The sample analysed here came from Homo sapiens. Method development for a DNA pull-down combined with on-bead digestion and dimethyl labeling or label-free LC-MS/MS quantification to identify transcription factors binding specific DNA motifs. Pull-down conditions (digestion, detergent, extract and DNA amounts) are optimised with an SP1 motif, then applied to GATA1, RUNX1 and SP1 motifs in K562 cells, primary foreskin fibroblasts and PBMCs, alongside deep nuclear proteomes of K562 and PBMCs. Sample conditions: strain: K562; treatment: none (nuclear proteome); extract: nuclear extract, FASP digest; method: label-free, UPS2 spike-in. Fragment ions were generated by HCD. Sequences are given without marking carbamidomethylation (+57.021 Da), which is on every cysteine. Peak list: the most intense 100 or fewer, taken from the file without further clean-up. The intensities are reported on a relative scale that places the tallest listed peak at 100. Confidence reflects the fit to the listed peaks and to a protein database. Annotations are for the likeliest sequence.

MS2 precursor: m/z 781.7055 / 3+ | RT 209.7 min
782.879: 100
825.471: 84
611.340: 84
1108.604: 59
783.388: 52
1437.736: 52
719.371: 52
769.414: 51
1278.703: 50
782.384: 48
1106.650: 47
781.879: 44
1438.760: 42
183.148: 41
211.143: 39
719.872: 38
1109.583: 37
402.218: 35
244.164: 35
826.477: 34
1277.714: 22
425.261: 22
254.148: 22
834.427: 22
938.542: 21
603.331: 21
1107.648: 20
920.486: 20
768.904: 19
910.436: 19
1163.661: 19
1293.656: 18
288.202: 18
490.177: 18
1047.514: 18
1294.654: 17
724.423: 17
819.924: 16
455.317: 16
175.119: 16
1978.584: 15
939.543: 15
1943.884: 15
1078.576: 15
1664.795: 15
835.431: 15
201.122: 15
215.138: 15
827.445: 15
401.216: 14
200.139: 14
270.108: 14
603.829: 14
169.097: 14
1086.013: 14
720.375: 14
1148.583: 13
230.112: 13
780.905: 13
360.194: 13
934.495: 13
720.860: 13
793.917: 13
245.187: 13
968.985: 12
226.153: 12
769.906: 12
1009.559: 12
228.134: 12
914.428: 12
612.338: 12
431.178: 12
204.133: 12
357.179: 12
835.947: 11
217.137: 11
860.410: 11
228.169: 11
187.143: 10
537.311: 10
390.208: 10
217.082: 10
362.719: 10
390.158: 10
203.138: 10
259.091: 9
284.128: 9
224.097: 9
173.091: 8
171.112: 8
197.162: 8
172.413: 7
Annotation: 175.119 y1 +R; 288.202 y2 +L; 425.261 y3 +H; 611.340 y4 +W; 724.423 y5 +L; 362.719 y5++; 825.471 y6 +T; 938.542 y7 +L; 1106.650 y9 +PA; 1163.661 y10 +G; 1277.714 y12 +GG; 1437.736 y13 +C; 719.371 y13++; 768.904 y14++ +V; 834.427 y15++ +M; 1086.013 y19++; 173.091 b2 +AT; 490.177 b5 +DSD; 270.108 b3-H2O; 401.216 int TLW; 612.338 y4 isotope; 719.872 y13++ isotope; 720.375 y13++ 2nd isotope; 826.477 y6 isotope; 939.543 y7 isotope; 1107.648 y9 isotope
Sequences that fit: {"ATDSDWMVCGGGPALTLWHLR": 0.99}
Modified residues: only the fixed ones; Calculated mass: 2342.0936 Da; Backbone bonds with an ion: 15 of 20; Protein match: THO complex subunit 6 (THOC6, Q86W42); Location: 227-247; Taxon: Homo sapiens; Precursor neutral mass: 2342.095 Da